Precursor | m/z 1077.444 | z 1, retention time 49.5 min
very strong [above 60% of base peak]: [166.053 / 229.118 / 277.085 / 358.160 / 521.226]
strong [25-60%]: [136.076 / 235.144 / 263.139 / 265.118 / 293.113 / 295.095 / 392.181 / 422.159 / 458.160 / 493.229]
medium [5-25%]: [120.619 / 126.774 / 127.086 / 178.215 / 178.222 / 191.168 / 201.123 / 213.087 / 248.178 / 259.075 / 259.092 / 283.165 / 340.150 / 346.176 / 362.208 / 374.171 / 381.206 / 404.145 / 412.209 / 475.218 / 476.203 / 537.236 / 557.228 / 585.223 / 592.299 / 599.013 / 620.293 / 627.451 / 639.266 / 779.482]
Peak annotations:
166.053: y1 +M[+15.9949]
295.095: y2 +E
458.160: y3 +Y
557.228: y4 +V
229.118: b2 +VE
358.160: b3 +E
521.226: b4 +Y
620.293: b5 +V
277.085: y2-H2O
201.123: a2
493.229: a4
592.299: a5
235.144: int YV-CO
259.092: int EE
263.139: int YV
265.118: int EY-CO
293.113: int EY
374.171: int EYV-H2O
392.181: int EYV
404.145: int EEY-H2O
422.159: int EEY
136.076: Y immonium
Peptide call: VEEYVYEM[+15.9949]
How sure: very high
Modified residues: oxidation on M8 | Cleavages seen: 6 of 7 | Protein: Heat shock 70 kDa protein 4 (HSPA4, P34932) | Protein positions: 621-628 | Protein's organism: Homo sapiens | Order not fixed by the main ion series: V1-E2

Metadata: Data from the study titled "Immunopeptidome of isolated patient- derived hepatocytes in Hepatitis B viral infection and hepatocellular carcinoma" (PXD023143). The sample was sourced from Homo sapiens. Data were acquired on peptides that had not been treated with a protease. Mass spectrometer: Orbitrap Fusion Lumos. Fragmentation method: HCD.